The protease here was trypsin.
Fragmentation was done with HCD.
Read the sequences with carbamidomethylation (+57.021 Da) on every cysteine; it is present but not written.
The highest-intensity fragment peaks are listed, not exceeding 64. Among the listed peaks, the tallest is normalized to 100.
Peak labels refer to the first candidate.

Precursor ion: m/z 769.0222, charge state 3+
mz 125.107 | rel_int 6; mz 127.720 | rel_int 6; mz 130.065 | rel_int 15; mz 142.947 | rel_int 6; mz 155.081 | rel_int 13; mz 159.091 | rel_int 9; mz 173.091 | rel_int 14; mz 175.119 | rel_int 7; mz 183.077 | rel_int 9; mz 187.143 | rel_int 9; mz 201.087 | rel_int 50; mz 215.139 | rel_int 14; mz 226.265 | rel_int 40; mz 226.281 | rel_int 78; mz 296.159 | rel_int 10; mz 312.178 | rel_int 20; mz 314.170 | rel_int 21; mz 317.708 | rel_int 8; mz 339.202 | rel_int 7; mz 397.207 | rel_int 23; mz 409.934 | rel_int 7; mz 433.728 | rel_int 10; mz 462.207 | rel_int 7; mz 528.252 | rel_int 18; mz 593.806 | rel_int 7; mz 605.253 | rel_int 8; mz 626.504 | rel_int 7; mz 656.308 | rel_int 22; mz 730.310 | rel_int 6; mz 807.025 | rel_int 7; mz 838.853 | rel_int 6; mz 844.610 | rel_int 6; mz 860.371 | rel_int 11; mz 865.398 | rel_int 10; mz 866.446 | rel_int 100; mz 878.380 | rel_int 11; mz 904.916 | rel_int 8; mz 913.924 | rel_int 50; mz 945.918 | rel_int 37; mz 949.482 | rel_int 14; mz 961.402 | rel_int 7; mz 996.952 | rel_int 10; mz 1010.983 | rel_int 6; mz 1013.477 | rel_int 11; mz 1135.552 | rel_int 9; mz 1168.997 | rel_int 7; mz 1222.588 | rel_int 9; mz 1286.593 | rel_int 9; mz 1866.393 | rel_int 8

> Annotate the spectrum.
175.119,y1
312.178,y2
528.252,y4
656.308,y5
866.446,y7
433.728,y7(2+)
1013.477,y8
1286.593,y10
945.918,y16(2+)
201.087,b2
314.170,b3
949.482,y8-64
1222.588,y10-64
860.371,y14-17(2+)
913.924,y16-64(2+)
183.077,b2-18
296.159,b3-18
397.207,b4-18
173.091,a2
155.081,int(PG)
187.143,int(LT-28)
215.139,int(LT)
339.202,int(PLQ)
605.253,int(PGYGTE)
159.091,immonium W

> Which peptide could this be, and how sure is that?
EALTPGYGTESWM(+15.99)PLQSEHR (0.99)

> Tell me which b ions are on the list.
b2 and b3.

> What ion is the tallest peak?
m/z 866.446 represents y7, namely the last 7 residues (PLQSEHR), charge 1+.

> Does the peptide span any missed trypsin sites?
No.

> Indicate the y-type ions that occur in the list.
y1, y2, y4, y5, y7, y8, y10 and y16.